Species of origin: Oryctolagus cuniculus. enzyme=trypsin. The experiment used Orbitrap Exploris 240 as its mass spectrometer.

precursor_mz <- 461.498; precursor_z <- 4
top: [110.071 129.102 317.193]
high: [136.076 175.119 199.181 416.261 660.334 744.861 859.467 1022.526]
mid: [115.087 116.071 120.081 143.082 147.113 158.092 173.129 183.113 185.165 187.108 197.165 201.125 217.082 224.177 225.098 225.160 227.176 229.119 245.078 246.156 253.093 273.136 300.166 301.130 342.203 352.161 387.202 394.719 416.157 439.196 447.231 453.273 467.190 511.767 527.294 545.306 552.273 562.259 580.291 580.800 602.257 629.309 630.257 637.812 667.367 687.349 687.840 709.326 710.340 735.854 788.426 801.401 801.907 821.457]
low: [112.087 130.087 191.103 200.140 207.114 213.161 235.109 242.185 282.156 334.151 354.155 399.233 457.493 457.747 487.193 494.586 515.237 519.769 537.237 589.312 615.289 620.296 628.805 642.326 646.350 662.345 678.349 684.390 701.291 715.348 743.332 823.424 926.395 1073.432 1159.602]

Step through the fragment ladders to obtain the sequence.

Precursor neutral mass is 1841.963 Da (m/z 461.498, charge state 4+).

Stepping through the y ions from the C-terminus, beginning from water plus a proton (19.018):
y1 175.119: +156.101 = R
y2 246.156: +71.037 = A
y3 317.193: +71.037 = A
y4 416.261: +99.068 = V
y5 545.306: +129.045 = E
y6 660.334: +115.028 = D
y7 788.426: +128.092 = K
y8 859.467: +71.041 = A
y9 1022.526: +163.059 = Y
y10 1159.602: +137.076 = H
Beyond the last y ion, up to the whole peptide (MH+): 683.37 = a gap, left open

b ions read from the N-terminal end; the starting point is a proton (1.007):
b2 242.185: +241.178 = a gap that fits K + L/I (order open)
b? 684.390: +442.205 = a gap, left open
b? 821.457: +137.067 = H

Combined: [241.178 Da][442.205 Da]HYAKDEVAAR. These steps give only the mass of each gap.

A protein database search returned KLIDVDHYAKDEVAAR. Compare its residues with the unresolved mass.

KL weighs 241.179, for the gap of 241.178.
IDVD weighs 442.206, for the gap of 442.205.
Whole peptide: calculated 1841.964 Da, measured 1841.963.

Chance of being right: 0.99
Peak annotations: y1 = 175.119, y2 = 246.156, y3 = 317.193, y4 = 416.261, y5 = 545.306, y6 = 660.334, y7 = 788.426, y7++ = 394.719, y8 = 859.467, y9 = 1022.526, y9++ = 511.767, y10 = 1159.602, y10++ = 580.291, y10+++ = 387.202, y11++ = 637.812, y12++ = 687.349, y13++ = 744.861, y14++ = 801.401, b2 = 242.185, b6 = 684.390, b7 = 821.457, y1-NH3 = 158.092, y3-NH3 = 300.166, y4-NH3 = 399.233, y5-H2O = 527.294, y6-H2O = 642.326, y11-H2O++ = 628.805, y12-H2O++ = 678.349, y13-H2O++ = 735.854, b2-H2O = 224.177, b2-NH3 = 225.160, b4-NH3 = 453.273, b6-NH3 = 667.367, b9-NH3++ = 519.769, internal AA-CO = 115.087, internal AA = 143.082, internal LI-CO = 199.181, internal AK = 200.140, internal ID-CO = 201.125, internal YA-CO = 207.114, internal DE-CO = 217.082, internal DH-CO = 225.098, internal LI = 227.176, internal ID = 229.119, internal YA = 235.109, internal DE = 245.078, internal DH = 253.093, internal HY-CO = 273.136, internal HY = 301.130, internal LID = 342.203, internal VDH = 352.161, internal DHY = 416.157, internal DVDH = 467.190, internal DHYA = 487.193, H immonium = 110.071, R-NH3 immonium = 112.087, Y immonium = 136.076, y11-H2O++ isotope = 629.309, y14++ isotope = 801.907